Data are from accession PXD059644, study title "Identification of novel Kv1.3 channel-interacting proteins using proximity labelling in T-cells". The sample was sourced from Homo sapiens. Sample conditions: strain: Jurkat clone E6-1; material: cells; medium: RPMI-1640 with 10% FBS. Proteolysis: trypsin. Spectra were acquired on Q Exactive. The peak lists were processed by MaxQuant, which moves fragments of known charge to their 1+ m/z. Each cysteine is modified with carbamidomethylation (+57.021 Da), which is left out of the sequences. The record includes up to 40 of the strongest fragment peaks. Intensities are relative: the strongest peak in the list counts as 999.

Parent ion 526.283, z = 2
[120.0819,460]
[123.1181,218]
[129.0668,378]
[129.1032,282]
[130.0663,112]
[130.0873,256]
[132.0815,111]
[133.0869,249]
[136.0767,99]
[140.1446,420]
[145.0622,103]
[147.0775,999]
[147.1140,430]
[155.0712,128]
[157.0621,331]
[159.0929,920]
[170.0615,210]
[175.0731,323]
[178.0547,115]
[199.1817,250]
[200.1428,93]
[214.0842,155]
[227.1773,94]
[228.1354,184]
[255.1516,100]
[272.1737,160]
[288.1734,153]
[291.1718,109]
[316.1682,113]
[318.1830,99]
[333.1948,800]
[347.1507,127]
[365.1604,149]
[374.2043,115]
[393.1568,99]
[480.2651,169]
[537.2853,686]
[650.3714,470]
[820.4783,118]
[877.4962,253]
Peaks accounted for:
imm(F)	120.0819
y1-H2O	129.1032
y1-NH3	130.0873
int. SG	145.0622
a2	147.0775
y1	147.1140
b2-H2O	157.0621
imm(W)	159.0929
b2	175.0731
int. LL-CO	199.1817
b3-H2O	214.0842
int. LL	227.1773
int. GGL	228.1354
y2-NH3	316.1682
int. LGF	318.1830
y2	333.1948
y3	480.2651
y4	537.2853
y5	650.3714
y7	820.4783
y8	877.4962
Match: SSGGLLGFWK, probability 99%
Mods: none
Chemical formula: C50H74N12O13
Monoisotopic mass: 1050.5498 Da
Backbone bonds with an ion: 7 of 9
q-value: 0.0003
Protein match: Pleckstrin homology domain-containing family O member 2 (PLEKHO2, Q8TD55)
Residues: 28-37
Species: Homo sapiens